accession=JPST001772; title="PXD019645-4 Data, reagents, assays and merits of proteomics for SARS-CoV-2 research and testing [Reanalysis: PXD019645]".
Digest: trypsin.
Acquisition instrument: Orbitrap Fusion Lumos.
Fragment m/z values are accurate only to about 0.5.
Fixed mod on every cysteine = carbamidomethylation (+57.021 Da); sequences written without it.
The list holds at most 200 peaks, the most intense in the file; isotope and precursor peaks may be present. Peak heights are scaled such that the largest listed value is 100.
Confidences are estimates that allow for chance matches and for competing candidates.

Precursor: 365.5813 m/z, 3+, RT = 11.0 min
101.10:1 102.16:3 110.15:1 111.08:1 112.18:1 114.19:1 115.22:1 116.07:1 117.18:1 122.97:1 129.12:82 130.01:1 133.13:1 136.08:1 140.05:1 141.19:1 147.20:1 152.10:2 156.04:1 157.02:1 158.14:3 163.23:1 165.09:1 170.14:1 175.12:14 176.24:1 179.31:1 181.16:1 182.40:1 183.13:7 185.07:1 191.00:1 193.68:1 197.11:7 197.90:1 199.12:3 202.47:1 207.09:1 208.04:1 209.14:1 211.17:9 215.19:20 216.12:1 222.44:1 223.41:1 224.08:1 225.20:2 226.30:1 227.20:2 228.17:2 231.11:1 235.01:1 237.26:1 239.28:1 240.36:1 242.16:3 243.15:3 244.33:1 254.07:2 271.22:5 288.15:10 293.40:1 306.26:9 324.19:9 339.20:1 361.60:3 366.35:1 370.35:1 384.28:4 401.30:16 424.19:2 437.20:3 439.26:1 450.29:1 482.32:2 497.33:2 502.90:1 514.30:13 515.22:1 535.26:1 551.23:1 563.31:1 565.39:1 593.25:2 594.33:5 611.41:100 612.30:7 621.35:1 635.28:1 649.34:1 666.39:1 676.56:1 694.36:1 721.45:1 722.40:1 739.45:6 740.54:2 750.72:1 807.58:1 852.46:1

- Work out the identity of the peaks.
  175.12,y(1)
288.15,y(2)
401.30,y(3)
514.30,y(4)
611.41,y(5)
306.26,y(5)²⁺
739.45,y(6)
158.14,y(1)-NH3
271.22,y(2)-NH3
384.28,y(3)-NH3
215.19,a(2)
515.22,y(4) 13C
612.30,y(5) 13C
740.54,y(6) 13C

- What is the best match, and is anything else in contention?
  * LELKPLLLR, 99%

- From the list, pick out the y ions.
  y1, y2, y3, y4, y5 and y6.

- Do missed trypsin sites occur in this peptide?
  It has none.